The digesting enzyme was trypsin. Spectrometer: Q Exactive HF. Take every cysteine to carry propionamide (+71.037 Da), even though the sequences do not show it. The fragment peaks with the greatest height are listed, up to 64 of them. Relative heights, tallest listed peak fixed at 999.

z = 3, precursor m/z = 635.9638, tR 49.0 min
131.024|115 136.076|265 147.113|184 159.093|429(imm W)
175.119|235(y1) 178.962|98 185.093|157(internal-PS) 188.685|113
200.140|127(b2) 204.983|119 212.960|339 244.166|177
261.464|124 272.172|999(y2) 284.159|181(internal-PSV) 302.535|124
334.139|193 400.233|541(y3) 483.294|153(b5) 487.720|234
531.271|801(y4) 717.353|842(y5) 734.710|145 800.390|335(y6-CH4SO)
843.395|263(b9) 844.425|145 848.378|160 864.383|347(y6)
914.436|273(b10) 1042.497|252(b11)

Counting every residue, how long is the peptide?
The peptide has 17 residues.

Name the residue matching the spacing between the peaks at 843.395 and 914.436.
The gap comes to 71.041. The residue that fits is alanine (A), residue mass 71.037.

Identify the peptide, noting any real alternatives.
KAPSVMN[+0.9840]GGAQM[+15.9949]WMQPR
Confidence: 0.90
Runners-up: none